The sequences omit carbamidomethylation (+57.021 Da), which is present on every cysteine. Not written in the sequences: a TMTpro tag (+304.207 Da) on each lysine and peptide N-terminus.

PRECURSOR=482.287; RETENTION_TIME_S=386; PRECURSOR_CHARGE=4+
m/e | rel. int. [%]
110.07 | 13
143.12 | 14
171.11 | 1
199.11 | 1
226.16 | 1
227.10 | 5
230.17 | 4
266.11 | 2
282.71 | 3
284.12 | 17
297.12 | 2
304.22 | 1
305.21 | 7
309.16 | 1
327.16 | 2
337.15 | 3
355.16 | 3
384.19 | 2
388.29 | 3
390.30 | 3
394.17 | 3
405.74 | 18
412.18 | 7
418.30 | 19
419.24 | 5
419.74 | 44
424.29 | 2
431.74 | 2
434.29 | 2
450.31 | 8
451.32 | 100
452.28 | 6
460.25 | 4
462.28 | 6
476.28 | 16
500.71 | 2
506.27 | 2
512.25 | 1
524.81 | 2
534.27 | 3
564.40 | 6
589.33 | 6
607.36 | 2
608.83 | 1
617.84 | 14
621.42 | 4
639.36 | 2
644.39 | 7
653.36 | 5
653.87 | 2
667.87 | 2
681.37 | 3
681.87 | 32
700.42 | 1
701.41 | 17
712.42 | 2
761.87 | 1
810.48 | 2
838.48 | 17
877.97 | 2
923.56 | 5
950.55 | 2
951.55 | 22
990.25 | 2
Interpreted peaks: 110.07 imm(H), 143.12 int(GL-CO), 171.11 int(GL), 199.11 int(PE-CO), 226.16 y1²⁺, 227.10 int(PE), 266.11 int(PEG-H2O), 282.71 y2²⁺, 284.12 int(PEG), 305.21 tag ion, 355.16 int(PEGA), 390.30 a1, 412.18 int(PEGAG), 418.30 b1, 419.74 b5²⁺, 434.29 y1-NH3, 451.32 y1, 476.28 b6²⁺, 524.81 b7²⁺, 534.27 int(PEGHL), 564.40 y2, 589.33 b8²⁺, 608.83 b9-H2O²⁺, 617.84 b9²⁺, 621.42 y3, 644.39 b3, 653.36 b10²⁺, 681.87 b11²⁺, 701.41 b4, 810.48 a5, 838.48 b5, 923.56 a6, 951.55 b6
Putative IDs:
* LPEGHLPEGAGLK (confidence 0.99)
Modifications: only the fixed ones; Share of listed intensity explained: 80%; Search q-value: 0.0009; Protein: Protein AHNAK2 (AHNAK2, Q8IVF2); Residues: 1066-1078; Taxon: Homo sapiens

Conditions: Sample organism: Homo sapiens. Experimental condition: run type: fraction series; material: spinal cord tissue; extract: high-pH reversed-phase peptide fraction; fraction: 86. The sample was digested using trypsin. Instrument and fragmentation method: Orbitrap Astral, HCD.